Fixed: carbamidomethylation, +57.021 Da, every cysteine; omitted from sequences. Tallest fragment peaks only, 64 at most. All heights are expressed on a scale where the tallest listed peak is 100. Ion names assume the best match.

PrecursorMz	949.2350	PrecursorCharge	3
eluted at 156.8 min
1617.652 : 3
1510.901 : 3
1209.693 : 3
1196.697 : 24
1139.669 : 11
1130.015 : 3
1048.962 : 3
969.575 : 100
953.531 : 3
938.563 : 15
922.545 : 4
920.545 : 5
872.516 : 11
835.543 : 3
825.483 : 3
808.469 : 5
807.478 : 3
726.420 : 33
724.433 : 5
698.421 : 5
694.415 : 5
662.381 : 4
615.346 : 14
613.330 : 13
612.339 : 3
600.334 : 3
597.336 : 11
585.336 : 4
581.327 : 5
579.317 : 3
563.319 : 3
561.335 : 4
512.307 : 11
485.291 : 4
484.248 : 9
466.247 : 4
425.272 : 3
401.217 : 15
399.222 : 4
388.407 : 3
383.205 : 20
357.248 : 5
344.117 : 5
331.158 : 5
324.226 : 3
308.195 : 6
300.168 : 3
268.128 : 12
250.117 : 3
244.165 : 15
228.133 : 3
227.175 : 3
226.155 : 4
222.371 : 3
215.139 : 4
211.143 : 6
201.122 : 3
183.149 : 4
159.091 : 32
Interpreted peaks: 159.091: immonium W, 183.149: int PL-CO, 201.122: int LS, 211.143: int PL, 215.139: b2, 226.155: y2-H2O, 227.175: int LI, 228.133: int LGG, 244.165: y2, 300.168: int WL, 308.195: int LPP, 324.226: int PLI, 357.248: y3, 383.205: b3-H2O, 399.222: int IPST, 401.217: b3, 425.272: int LTPL, 485.291: y9²⁺, 512.307: int PSTLL, 561.335: y5, 597.336: b5-H2O, 613.330: int PPLTGF, 615.346: b5, 662.381: y6, 807.478: b7-H2O, 825.483: b7, 872.516: y8, 920.545: b8-H2O, 938.563: b8, 969.575: y9, 1139.669: y11, 1196.697: y12
Peptide: LTWLTPLIPSTLLSLGGLPPLTGFLPK
How sure: 99%
Modifications: none | Chemical formula: C139H225N29O34 | Monoisotopic mass: 2844.6769 Da | Error: +2.2 ppm | Share of listed intensity explained: 72% | Cleavages seen: 13 of 26 | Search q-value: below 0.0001 | From protein: NADH-ubiquinone oxidoreductase chain 2 (MT-ND2, P03891) | Taxon: Homo sapiens | Order not shown by the fragments: L1-T2, L4-T5, P6-L7, P9-L15, G17-L18, P20-L21, G23-F24, P26-K27

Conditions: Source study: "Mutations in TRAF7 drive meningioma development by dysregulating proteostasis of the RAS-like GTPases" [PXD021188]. The biological material was derived from Homo sapiens. Sample details: material: primary meningeal cells; extract: tryptic digest, total proteome. Digested with trypsin. The measurements were made on Q Exactive HF.